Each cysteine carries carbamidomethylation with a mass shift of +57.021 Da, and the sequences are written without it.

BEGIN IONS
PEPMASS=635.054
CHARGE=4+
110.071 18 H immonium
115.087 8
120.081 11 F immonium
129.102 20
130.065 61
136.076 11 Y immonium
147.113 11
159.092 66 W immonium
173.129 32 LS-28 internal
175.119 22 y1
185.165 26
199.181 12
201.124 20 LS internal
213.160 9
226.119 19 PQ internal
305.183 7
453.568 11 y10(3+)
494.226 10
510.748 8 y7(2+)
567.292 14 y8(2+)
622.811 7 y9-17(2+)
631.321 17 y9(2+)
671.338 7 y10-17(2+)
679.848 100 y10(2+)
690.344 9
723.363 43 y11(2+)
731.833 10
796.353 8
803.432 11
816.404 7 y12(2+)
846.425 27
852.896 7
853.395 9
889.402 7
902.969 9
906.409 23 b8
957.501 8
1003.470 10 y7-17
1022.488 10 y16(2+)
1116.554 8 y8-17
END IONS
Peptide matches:
#1 LNEHPSNNWSPQLSYFEYRR: 0.90
Modified residues: none
Molecular formula: C114H161N33O34
Monoisotopic mass: 2536.1884 Da
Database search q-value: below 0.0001
From protein: Laminin subunit gamma-2 (LAMC2, Q13753)
Location: 319-338
Species: Homo sapiens

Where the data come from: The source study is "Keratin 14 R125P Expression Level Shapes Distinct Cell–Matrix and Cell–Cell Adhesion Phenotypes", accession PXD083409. The sample was prepared from Homo sapiens. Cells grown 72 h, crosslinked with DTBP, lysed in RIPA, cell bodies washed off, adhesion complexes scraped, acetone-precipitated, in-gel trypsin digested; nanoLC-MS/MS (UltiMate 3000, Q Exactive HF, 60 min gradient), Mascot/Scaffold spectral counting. Experimental condition: material: integrin adhesion complexes from keratinocytes; time: 72 h culture; extract: DTBP-crosslinked integrin adhesion complex isolation, in-gel trypsin digestion. Peptides were produced with trypsin as the protease. Acquisition was done on Q Exactive HF.